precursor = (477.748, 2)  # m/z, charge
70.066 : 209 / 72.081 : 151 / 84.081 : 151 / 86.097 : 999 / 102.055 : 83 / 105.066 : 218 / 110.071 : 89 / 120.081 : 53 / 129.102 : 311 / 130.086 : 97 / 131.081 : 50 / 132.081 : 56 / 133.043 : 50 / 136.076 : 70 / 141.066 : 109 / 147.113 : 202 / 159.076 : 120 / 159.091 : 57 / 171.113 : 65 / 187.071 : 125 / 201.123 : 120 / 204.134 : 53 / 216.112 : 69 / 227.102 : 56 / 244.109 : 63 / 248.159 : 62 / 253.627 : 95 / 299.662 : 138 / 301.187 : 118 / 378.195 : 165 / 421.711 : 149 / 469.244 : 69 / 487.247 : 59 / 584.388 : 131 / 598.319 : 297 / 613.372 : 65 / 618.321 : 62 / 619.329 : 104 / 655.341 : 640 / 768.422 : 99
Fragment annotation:
147.11: y1 +K
301.19: y3 +GP
598.32: y6 +PAE
299.66: y6^2+
655.34: y7 +G
768.42: y8 +I
187.07: b2 +AD
129.10: y1-H2O
130.09: y1-NH3
159.08: a2
171.11: internal IG
70.07: Imm-P
84.08: Imm-K-NH3
86.10: Imm-L/I
102.06: Imm-E
Assignment: ADIGPAEGPK, probability 99%
Molecular formula: C41H67N11O15
Calculated mass: 953.4818 Da
Intensity explained: 62%
Cleavages seen: 5 of 9
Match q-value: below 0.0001
Organism: Nasonia vitripennis
Neutral mass: 953.481 Da

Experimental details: This sample is of Nasonia vitripennis origin. The digestion used trypsin. MS instrument: Q Exactive HF.